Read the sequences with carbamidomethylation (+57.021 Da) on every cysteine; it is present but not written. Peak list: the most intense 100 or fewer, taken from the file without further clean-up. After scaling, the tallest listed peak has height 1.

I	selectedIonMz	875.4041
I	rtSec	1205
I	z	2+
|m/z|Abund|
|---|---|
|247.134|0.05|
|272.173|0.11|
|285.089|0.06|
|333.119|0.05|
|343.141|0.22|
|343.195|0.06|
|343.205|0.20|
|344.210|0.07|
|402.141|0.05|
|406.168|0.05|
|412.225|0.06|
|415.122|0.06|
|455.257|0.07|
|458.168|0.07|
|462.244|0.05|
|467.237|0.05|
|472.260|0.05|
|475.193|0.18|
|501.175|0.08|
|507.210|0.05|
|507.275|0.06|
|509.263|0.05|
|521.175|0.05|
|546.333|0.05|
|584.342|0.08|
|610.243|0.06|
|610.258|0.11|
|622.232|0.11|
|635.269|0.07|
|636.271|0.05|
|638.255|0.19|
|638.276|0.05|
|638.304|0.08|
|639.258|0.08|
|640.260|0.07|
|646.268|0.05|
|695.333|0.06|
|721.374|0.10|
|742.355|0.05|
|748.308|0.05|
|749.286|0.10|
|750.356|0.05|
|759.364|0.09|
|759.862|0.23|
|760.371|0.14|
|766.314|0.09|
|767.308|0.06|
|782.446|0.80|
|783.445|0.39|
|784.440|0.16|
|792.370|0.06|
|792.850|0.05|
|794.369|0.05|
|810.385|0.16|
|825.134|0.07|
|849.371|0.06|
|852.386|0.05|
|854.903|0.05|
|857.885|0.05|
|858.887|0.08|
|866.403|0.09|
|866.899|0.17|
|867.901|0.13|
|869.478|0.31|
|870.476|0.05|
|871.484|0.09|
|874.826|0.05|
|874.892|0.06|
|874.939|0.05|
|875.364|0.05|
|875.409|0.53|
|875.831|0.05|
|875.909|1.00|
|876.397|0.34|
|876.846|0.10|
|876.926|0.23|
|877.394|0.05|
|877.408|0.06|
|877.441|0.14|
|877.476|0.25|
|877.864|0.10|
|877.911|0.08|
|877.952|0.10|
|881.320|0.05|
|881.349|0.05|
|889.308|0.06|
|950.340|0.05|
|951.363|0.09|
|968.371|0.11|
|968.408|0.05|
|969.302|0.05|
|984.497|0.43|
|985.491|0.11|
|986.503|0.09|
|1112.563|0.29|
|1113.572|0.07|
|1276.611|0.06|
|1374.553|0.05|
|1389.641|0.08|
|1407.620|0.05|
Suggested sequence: MTQNYQDSPTLQAPR
Confidence: 99%
Modified residues: none; Theoretical neutral mass: 1748.8152 Da; Mass error: -12.3 ppm; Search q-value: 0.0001; Neutral mass: 1748.794 Da; Cleavage: one end was not made by the enzyme; Order taken from the database: M1-T2, P9-T10, L11-Q12, P14-R15
What each peak is: y2 at 272.173, b3-H2O at 343.141, internal-TLQ at 343.195, y3 at 343.205, y3 13C at 344.210, internal-QNY at 406.168, b4-NH3 at 458.168, b4 at 475.193, y5 at 584.342, a5 at 610.258, b5 at 638.255, b5 13C at 639.258, y12 2+ at 695.333, b6-H2O at 748.308, b6-NH3 at 749.286, y13-H2O 2+ at 750.356, y13 2+ at 759.364, b6 at 766.314, y7 at 782.446, y7 13C at 783.445, precursor-H2O 2+ at 866.403, precursor-NH3 2+ at 866.899, y8 at 869.478, y8 13C at 870.476, precursor 2+ at 875.409, precursor 2+ 13C at 875.909, b7 at 881.349, b8 at 968.371, y9 at 984.497, y10 at 1112.563, y10 13C at 1113.572, b12 at 1407.620

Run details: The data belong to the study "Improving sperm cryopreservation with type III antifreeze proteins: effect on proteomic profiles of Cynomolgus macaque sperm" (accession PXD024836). Recorded for this sample: organism: Macaca fascicularis; material: sperm. Digestion protease: trypsin. Mass spectrometer used: timsTOF Pro.